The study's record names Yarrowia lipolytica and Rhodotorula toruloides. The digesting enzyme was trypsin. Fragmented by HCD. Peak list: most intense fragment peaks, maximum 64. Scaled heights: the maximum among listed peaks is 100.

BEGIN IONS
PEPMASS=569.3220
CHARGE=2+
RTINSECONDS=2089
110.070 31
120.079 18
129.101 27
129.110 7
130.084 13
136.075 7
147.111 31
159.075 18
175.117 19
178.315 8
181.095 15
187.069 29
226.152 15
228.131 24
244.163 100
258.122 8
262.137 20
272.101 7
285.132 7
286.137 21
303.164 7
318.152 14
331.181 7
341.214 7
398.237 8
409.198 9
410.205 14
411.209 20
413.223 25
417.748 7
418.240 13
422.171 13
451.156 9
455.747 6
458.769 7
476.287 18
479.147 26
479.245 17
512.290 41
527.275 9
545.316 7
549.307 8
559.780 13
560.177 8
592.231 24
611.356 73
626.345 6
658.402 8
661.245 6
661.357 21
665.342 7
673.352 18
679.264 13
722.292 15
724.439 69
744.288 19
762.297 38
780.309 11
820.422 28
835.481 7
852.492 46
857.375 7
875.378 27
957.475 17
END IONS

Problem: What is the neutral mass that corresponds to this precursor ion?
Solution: Neutral mass: 1136.629 Da; formula: (m/z − 1.00728) × 2.

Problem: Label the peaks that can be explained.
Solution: y1 = 175.117; y3 = 413.223; y4 = 512.290; y5 = 611.356; y6 = 724.439; y7 = 852.492; y8²⁺ = 476.287; b2 = 187.069; b3 = 286.137; b5 = 527.275; b6 = 626.345; y7-H2O²⁺ = 417.748; y7-NH3²⁺ = 418.240; a2 = 159.075; int VQL = 341.214; immonium H = 110.070

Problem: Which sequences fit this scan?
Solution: GEVQLVVTHR
P(correct): 0.99